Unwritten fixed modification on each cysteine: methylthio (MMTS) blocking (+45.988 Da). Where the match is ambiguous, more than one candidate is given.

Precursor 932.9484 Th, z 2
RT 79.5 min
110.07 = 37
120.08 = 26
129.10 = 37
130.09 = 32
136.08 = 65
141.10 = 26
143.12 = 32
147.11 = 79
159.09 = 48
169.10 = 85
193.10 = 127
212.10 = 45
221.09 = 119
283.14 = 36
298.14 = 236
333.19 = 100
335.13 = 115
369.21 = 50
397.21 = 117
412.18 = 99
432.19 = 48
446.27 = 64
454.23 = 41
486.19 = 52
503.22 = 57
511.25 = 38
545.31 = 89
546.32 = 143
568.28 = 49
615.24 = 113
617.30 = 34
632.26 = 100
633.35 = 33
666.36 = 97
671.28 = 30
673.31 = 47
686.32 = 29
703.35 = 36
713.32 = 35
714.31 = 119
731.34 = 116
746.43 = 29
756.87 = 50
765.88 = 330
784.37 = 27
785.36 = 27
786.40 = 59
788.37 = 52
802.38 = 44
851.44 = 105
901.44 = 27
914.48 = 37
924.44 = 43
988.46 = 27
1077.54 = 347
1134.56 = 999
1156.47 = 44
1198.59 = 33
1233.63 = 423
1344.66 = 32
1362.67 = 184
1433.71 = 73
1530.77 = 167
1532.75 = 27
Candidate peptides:
1. GYNPAEVGPEGQGYLWK (confidence 99%)
Modified residues: none | Formula: C86H121N21O26 | Theoretical neutral mass: 1863.8792 Da | Share of listed intensity explained: 79% | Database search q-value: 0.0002 | Taxon: Rattus norvegicus | Neutral mass: 1863.882 Da
Labelled peaks:
110.07 = 37 none
120.08 = 26 none
129.10 = 37 y1-H2O
130.09 = 32 y1-NH3
136.08 = 65 imm(Y)
141.10 = 26 internal PA-CO
143.12 = 32 none
147.11 = 79 y1
159.09 = 48 imm(W)
169.10 = 85 internal PA
193.10 = 127 a2
212.10 = 45 internal NP
221.09 = 119 b2
283.14 = 36 internal NPA
298.14 = 236 internal PAE
333.19 = 100 y2
335.13 = 115 b3
369.21 = 50 none
397.21 = 117 internal PAEV
412.18 = 99 internal NPAE
432.19 = 48 b4
446.27 = 64 y3
454.23 = 41 internal PAEVG
486.19 = 52 none
503.22 = 57 b5
511.25 = 38 none
545.31 = 89 none
546.32 = 143 none
568.28 = 49 none
615.24 = 113 b6-NH3
617.30 = 34 none
632.26 = 100 none
633.35 = 33 none
666.36 = 97 y5
671.28 = 30 none
673.31 = 47 none
686.32 = 29 none
703.35 = 36 none
713.32 = 35 b7-H2O
714.31 = 119 b7-NH3
731.34 = 116 b7
746.43 = 29 none
756.87 = 50 y14-H2O(2+)
765.88 = 330 y14(2+)
784.37 = 27 none
785.36 = 27 none
786.40 = 59 none
788.37 = 52 none
802.38 = 44 none
851.44 = 105 y7
901.44 = 27 none
914.48 = 37 none
924.44 = 43 p-NH3(2+)
988.46 = 27 none
1077.54 = 347 y9
1134.56 = 999 y10
1156.47 = 44 none
1198.59 = 33 none
1233.63 = 423 y11
1344.66 = 32 y12-H2O
1362.67 = 184 y12
1433.71 = 73 y13
1530.77 = 167 y14
1532.75 = 27 none

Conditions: Source organism: Rattus norvegicus. Sample details: strain: BXH6 recombinant inbred; material: liver; genotype: wild type. Peptides were generated by digestion with trypsin. Tandem mass spectra were obtained on Orbitrap Exploris 480 by means of HCD fragmentation.